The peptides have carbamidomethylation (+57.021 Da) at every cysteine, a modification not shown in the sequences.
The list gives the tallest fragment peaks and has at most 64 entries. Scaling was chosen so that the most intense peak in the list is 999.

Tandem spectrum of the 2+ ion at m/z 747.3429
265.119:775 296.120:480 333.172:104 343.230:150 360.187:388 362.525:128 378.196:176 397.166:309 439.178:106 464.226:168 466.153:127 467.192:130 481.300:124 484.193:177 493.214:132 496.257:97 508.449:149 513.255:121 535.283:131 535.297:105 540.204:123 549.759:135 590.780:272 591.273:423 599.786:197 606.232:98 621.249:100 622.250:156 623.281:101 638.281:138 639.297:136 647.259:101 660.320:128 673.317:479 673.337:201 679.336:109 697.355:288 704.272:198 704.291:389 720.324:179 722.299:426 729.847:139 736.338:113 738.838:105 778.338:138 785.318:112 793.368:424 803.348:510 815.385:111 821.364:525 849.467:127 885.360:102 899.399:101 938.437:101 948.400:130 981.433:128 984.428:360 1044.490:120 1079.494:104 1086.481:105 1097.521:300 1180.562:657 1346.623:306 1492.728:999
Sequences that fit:
  TVDEGYGVYLTYN [probable]
Formula: C68H96N14O24
Precursor error: -0.6 ppm
Cleavages seen: 5 of 12
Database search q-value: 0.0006
Specificity: one end was not made by the enzyme
Order not fixed by the main ion series: T1-G7, Y12-N13
Assignments: y2 +YN = 296.120, y3 +T = 397.166, y5 +YL = 673.317, b7 = 722.299, b8 +V = 821.364, b9 +Y = 984.428, b10 +L = 1097.521, b6-18 = 647.259, b7-18 = 704.291, b8-18 = 803.348, b10-18 = 1079.494, b11-18 = 1180.562, a8 = 793.368, prec-17^2+ = 738.838

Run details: Protease for the digest: trypsin. Data were collected with CID fragmentation on timsTOF Pro.